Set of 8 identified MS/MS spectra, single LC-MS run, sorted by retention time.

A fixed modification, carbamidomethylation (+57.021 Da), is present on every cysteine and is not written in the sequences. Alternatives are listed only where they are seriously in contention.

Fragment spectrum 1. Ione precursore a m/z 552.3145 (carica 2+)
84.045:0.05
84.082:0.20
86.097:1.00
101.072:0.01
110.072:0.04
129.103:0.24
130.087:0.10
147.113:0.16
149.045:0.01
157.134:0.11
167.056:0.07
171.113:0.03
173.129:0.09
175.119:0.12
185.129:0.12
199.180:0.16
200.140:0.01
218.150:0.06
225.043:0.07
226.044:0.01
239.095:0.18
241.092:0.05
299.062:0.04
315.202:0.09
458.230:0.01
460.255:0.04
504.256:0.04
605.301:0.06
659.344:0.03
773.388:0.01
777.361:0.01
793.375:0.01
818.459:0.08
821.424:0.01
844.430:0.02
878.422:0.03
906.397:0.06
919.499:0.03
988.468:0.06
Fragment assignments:
y1 +K 147.113
y2 +A 218.150
y3 +P 315.202
y8 818.459
y9 +T 919.499
y9(2+) 460.255
b2 +IA 185.129
y1-H2O 129.103
y1-NH3 130.087
y2-H2O 200.140
a2 157.134
imm K-NH3 84.082
imm L/I 86.097
Best candidate: IATGGNKFPAK
Probability correct: 99%
Monoisotopic mass: 1102.6135 Da
Matched intensity: 63%

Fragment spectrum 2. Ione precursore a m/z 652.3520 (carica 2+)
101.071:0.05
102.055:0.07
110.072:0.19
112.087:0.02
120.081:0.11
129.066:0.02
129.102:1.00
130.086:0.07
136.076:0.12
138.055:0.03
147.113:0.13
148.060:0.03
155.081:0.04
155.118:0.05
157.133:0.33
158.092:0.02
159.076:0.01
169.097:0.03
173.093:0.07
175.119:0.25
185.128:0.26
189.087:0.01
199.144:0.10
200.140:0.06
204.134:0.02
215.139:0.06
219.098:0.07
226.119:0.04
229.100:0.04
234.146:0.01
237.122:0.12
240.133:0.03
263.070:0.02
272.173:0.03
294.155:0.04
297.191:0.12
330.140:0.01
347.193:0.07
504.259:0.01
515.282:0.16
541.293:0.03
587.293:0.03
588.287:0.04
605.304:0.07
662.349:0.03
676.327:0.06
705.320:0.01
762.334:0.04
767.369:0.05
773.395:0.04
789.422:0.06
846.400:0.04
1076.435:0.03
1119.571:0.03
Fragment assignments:
y1 +E 148.060
y2 +A 219.098
y3 +K 347.193
y5 +PA 515.282
y6 +F 662.349
y11 1119.571
b2 +IA 185.128
b8 789.422
y12-NH3(2+) 587.293
a2 157.133
int PAK 297.191
int TGGN 330.140
imm E 102.055
imm F 120.081
Best candidate: IATGGNKFPAKAE
Probability correct: 99%
Monoisotopic mass: 1302.6932 Da
Matched intensity: 31%

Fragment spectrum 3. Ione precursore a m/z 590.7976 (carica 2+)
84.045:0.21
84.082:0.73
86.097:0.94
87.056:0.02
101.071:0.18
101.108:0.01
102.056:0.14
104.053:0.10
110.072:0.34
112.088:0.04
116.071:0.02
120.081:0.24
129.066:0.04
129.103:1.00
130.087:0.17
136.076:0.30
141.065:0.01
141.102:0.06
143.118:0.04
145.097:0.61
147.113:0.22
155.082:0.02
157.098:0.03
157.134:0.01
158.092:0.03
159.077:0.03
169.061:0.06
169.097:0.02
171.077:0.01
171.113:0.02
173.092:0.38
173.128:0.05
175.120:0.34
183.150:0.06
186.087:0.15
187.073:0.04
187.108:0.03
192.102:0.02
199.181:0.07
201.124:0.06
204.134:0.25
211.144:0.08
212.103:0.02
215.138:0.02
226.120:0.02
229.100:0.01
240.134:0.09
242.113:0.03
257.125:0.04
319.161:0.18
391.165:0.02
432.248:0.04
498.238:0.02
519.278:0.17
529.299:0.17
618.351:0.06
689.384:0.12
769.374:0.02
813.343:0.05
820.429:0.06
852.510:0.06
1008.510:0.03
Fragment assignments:
y1 +K 147.113
y2 +G 204.134
y3 +D 319.161
y4 +L 432.248
y5 +S 519.278
y6 +V 618.351
y7 +A 689.384
y8 +M 820.429
y10 +ST 1008.510
b2 +TA 173.092
y1-H2O 129.103
y1-NH3 130.087
y2-NH3 187.108
b2-H2O 155.082
b3-H2O 242.113
a2 145.097
int AS-H2O 141.065
int AV-CO 143.118
int AS 159.077
int AV 171.113
int SL-CO 173.128
int SL 201.124
int ASTM 391.165
imm K-NH3 84.082
imm L/I 86.097
imm K 101.108
imm M 104.053
Best candidate: TASTMAVSLDGK
Probability correct: 99%
Monoisotopic mass: 1179.5805 Da
Matched intensity: 64%

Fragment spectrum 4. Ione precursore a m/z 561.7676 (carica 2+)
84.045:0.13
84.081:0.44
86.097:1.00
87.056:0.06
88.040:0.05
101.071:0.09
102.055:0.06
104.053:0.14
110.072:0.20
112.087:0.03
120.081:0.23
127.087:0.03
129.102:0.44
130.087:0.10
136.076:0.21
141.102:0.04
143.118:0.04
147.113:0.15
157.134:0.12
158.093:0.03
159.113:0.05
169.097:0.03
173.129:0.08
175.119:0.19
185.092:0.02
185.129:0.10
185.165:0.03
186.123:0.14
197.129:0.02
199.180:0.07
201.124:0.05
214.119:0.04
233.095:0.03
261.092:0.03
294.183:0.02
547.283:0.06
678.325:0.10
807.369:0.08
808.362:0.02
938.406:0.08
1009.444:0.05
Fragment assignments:
y1 +R 175.119
y5 547.283
y6 +M 678.325
y7 +E 807.369
y8 +M 938.406
y9 +A 1009.444
b2 +IA 185.129
y1-NH3 158.093
a2 157.134
imm E-H2O 84.045
imm L/I 86.097
imm E 102.055
imm M 104.053
imm R-NH3 112.087
Best candidate: IAMEMAETAR
Probability correct: 99%
Monoisotopic mass: 1121.5209 Da
Matched intensity: 44%

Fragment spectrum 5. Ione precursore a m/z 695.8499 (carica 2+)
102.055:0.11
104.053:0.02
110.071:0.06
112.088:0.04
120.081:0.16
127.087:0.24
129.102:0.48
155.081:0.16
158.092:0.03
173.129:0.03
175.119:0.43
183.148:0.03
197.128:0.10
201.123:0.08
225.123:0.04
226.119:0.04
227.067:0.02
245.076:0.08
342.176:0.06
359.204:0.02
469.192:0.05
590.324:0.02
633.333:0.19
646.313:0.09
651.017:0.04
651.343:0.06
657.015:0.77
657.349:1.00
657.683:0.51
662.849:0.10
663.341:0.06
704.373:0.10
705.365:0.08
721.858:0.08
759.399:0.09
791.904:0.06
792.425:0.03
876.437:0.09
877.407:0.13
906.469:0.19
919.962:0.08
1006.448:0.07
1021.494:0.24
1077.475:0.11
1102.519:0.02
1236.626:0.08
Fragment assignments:
y1 +R 175.119
y5 646.313
y6 +I 759.399
y7 +F 906.469
y8 +D 1021.494
y10 +SK 1236.626
b2 +GP 155.081
y1-NH3 158.092
a2 127.087
imm E 102.055
imm R-NH3 112.088
imm F 120.081
Best candidate: GPSKDFINEVER
Probability correct: 99%
Monoisotopic mass: 1389.6888 Da
Matched intensity: 28%

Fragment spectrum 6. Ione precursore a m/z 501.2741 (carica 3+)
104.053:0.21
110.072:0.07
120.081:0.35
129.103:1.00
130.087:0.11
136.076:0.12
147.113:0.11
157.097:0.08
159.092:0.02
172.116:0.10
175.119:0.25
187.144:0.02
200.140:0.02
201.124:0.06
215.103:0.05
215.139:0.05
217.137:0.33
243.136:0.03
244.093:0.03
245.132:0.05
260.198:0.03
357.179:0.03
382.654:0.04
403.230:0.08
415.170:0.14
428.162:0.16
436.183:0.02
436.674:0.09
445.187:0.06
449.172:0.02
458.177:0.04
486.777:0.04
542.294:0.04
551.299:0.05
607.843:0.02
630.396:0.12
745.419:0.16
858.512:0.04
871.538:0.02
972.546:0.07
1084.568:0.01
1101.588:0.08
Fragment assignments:
y1 +R 175.119
y3 +LD 403.230
y5 +KV 630.396
y6 +D 745.419
y7 +I 858.512
y8 +N 972.546
y8(2+) 486.777
y9 +E 1101.588
y9(2+) 551.299
y10(2+) +I 607.843
b2 +GV 157.097
y4-NH3(2+) 243.136
y9-NH3 1084.568
y9-H2O(2+) 542.294
a2 129.103
int MI-CO 217.137
int EN 244.093
int MI 245.132
int IEN 357.179
imm M 104.053
Best candidate: GVMIENIDKVLDR
Probability correct: 99%
Monoisotopic mass: 1500.7970 Da
Matched intensity: 62%

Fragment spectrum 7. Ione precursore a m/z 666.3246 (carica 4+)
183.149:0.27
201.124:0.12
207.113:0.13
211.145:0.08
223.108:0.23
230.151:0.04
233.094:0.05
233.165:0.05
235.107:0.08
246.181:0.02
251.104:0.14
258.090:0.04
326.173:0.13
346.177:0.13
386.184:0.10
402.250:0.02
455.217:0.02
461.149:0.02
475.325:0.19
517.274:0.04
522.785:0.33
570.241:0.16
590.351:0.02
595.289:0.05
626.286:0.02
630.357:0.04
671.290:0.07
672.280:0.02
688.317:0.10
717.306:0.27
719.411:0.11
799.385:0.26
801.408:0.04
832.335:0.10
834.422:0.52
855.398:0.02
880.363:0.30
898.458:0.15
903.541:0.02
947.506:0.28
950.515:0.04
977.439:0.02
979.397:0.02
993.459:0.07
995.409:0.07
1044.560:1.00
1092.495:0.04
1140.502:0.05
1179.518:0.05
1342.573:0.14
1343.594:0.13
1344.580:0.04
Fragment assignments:
y2 +VK 246.181
y4 +TK 475.325
y5 +D 590.351
y7 +DE 834.422
y8 +L 947.506
y9 +P 1044.560
y9(2+) 522.785
b2 +YS 251.104
b5 +LFD 626.286
b9 1140.502
b11 +MA 1342.573
b2-H2O 233.094
b3-H2O 346.177
b8-H2O 993.459
a2 223.108
int IP-CO 183.149
int SL 201.124
int AY-CO 207.113
int IP 211.145
int TK 230.151
int AY 235.107
int PC 258.090
int PLD 326.173
int PCK 386.184
int PLDE 455.217
int DEDT 461.149
int PLDED 570.241
int PLDEDT 671.290
int PCKEMA 717.306
Best candidate: YSLFDPCKEMAYIPLDEDTKVK
Probability correct: 90%
Monoisotopic mass: 2661.2706 Da
Matched intensity: 73%

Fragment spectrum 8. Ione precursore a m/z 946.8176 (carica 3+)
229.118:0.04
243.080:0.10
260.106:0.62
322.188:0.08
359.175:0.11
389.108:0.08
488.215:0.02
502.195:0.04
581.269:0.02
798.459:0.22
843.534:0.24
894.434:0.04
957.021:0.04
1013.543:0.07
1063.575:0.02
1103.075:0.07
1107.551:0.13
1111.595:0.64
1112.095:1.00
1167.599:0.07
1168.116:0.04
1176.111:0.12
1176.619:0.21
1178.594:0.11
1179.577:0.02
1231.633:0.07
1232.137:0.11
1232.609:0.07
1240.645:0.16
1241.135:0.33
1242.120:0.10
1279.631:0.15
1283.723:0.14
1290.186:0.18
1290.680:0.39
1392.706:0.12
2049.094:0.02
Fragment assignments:
y7 843.534
y11 1283.723
y14(2+) +VGR 798.459
y18(2+) 1013.543
y20(2+) +PV 1111.595
y21(2+) +E 1176.111
y22(2+) +E 1240.645
y23(2+) +V 1290.186
b2 +MQ 260.106
b3 +V 359.175
b4 +E 488.215
y20-NH3(2+) 1103.075
y21-NH3(2+) 1167.599
y22-H2O(2+) 1231.633
y22-NH3(2+) 1232.137
b2-NH3 243.080
int VE 229.118
y20(2+) iso1 1112.095
y21(2+) iso1 1176.619
y23(2+) iso1 1290.680
Best candidate: MQVEEPVNSNDVGRPEVDTLILLDR
Probability correct: 90%
Monoisotopic mass: 2837.4229 Da
Matched intensity: 77%

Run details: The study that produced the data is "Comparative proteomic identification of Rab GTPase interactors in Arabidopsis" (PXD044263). Sample species: Arabidopsis thaliana. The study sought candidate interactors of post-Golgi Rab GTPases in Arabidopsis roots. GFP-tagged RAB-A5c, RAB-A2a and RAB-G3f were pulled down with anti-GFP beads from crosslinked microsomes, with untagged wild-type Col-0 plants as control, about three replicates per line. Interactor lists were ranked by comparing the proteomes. Experimental condition: strain: Col-0; material: roots; treatment: naphthyl acetic acid; dose: 5 µM; time: 3 days after treatment (17 days growth); medium: 0.3x Murashige and Skoog, 1% sucrose, liquid; extract: anti-GFP co-immunoprecipitation of crosslinked microsomes. The protein sample was treated with trypsin for digestion. Mass spectrometer: Q Exactive.